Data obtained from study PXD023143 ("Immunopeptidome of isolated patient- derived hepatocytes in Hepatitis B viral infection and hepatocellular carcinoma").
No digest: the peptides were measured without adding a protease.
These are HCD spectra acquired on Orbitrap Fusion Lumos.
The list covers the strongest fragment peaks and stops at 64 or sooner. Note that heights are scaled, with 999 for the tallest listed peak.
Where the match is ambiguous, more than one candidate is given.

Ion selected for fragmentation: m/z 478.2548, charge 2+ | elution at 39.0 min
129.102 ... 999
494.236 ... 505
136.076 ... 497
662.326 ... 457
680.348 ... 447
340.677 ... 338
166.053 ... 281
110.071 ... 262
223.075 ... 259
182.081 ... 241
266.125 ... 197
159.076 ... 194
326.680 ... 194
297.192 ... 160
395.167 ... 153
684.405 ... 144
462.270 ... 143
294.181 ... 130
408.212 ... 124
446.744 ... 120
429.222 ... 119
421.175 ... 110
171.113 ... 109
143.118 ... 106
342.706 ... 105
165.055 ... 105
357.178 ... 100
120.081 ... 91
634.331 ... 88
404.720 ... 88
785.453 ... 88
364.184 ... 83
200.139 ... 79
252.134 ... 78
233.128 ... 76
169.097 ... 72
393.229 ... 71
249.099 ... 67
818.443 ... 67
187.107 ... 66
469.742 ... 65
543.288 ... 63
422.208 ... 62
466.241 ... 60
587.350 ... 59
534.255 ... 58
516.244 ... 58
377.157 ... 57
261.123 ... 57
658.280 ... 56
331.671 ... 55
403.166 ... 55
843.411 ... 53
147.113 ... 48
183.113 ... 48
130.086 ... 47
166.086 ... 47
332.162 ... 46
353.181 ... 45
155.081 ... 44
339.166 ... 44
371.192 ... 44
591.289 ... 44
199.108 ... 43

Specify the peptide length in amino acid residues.
Length: 8 residues.

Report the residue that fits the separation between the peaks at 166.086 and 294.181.
The observed gap, 128.095, agrees with the residue mass of lysine (K), 128.095.

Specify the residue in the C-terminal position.
The residue is phenylalanine (F).

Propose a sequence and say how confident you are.
HQEVPAKF
Estimated confidence: secure, 99%

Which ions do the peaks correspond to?
110.071 H immonium; 120.081 F immonium; 166.086 y1; 249.099 b2-NH3; 266.125 b2; 294.181 y2; 297.192 int. PAK; 339.166 int. QEV-H2O; 357.178 int. QEV; 377.157 b3-H2O; 395.167 b3; 462.270 y4; 466.241 a4; 469.742 parent-NH3^2; 494.236 b4; 591.289 b5; 634.331 a6; 662.326 b6; 818.443 y7

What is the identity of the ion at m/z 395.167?
The ion b3 gives the peak at m/z 395.167; it corresponds to the first 3 residues (HQE), charge 1+.